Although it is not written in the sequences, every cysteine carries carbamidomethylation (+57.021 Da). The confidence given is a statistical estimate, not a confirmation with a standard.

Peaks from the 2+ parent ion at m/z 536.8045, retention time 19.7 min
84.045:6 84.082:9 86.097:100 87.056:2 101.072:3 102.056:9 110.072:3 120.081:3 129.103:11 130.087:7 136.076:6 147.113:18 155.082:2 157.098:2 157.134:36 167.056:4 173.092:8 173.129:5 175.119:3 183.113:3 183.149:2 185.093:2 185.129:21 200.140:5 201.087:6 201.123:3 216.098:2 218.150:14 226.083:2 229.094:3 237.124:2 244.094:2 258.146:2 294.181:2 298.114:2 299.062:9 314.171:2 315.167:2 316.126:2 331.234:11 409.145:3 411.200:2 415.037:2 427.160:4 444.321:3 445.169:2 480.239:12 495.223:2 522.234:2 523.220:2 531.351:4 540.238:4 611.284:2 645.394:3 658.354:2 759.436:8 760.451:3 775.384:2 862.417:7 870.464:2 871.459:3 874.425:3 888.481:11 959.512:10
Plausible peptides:
1. LAENNSIIAK, 0.99
Modifications: none; Elemental formula: C46H81N13O16; Error: +1.9 ppm; Bonds covered: 9 of 9; Precursor neutral mass: 1071.594 Da; Residues the ladder does not order: none
Annotated peaks:
84.045 6 imm E-H2O
84.082 9 imm K-NH3
86.097 100 imm L/I
87.056 2 imm N
101.072 3 ?
102.056 9 imm E
110.072 3 ?
120.081 3 ?
129.103 11 y1-H2O
130.087 7 y1-NH3
136.076 6 ?
147.113 18 y1
155.082 2 ?
157.098 2 ?
157.134 36 a2
167.056 4 ?
173.092 8 int. AE-CO
173.129 5 ?
175.119 3 ?
183.113 3 ?
183.149 2 ?
185.093 2 ?
185.129 21 b2
200.140 5 y2-H2O
201.087 6 int. AE
201.123 3 y2-NH3
216.098 2 int. EN-CO
218.150 14 y2
226.083 2 int. EN-H2O
229.094 3 int. NN
237.124 2 ?
244.094 2 int. EN
258.146 2 ?
294.181 2 ?
298.114 2 int. NNS-H2O
299.062 9 ?
314.171 2 b3
315.167 2 int. NSI
316.126 2 int. NNS
331.234 11 y3
409.145 3 ?
411.200 2 ?
415.037 2 ?
427.160 4 ?
444.321 3 y4
445.169 2 int. ENNS
480.239 12 ?
495.223 2 ?
522.234 2 ?
523.220 2 ?
531.351 4 y5
540.238 4 ?
611.284 2 b6-H2O
645.394 3 y6
658.354 2 ?
759.436 8 y7
760.451 3 ?
775.384 2 ?
862.417 7 ?
870.464 2 y8-H2O
871.459 3 y8-NH3
874.425 3 ?
888.481 11 y8
959.512 10 y9

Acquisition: The digestion used trypsin. The fragments were produced by HCD.